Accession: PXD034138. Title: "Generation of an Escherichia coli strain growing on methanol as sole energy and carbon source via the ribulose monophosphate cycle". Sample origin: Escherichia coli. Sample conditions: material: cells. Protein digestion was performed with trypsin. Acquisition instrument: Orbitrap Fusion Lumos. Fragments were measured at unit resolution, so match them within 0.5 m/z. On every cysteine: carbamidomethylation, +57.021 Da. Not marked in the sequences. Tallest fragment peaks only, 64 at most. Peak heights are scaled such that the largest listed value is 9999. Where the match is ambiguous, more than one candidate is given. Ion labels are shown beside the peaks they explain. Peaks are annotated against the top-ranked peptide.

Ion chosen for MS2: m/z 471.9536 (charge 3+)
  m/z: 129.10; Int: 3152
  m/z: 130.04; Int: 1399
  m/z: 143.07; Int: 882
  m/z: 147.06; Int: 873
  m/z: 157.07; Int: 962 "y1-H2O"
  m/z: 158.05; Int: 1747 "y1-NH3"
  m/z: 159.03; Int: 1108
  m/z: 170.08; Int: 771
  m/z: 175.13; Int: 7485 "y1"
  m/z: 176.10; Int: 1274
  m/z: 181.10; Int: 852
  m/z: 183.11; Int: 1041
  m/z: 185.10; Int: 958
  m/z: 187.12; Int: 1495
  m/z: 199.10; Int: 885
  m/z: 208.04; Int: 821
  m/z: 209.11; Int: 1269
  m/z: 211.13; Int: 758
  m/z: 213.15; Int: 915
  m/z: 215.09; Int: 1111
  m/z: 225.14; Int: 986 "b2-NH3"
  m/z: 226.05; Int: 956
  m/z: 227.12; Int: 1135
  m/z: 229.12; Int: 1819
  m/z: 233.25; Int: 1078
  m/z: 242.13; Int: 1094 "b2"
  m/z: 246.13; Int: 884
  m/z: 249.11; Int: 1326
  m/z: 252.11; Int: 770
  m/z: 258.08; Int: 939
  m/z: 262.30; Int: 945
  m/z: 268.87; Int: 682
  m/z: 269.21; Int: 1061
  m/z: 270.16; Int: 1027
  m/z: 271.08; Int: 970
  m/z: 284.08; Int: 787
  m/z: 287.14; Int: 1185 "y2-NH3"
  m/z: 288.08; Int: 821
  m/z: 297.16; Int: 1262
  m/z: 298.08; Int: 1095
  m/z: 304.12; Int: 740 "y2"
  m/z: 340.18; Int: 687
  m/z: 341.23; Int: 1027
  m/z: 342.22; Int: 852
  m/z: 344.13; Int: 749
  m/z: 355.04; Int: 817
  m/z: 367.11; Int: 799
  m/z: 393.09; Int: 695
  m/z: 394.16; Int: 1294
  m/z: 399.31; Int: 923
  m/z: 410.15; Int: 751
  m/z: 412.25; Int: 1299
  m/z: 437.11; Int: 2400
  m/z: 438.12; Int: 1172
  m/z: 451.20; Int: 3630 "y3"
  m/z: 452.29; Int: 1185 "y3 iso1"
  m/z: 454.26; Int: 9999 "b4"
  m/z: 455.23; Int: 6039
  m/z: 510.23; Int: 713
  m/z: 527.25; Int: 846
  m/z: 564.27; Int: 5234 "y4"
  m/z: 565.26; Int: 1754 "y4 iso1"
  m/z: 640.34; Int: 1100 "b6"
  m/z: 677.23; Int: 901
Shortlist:
1. LKLVADPLLFER: 99%
Theoretical neutral mass: 1412.8391 Da
Error: -0.1 ppm
Bond coverage: 7 of 11
Protein match: Multifunctional Ser/Thr-tRNA deacylase ProXp-y (proXp-y, P64484)
Species: Escherichia coli
Precursor neutral mass: 1412.839 Da
Residues the ladder does not order: L1-K2, L3-V4, A5-D6, P7-L8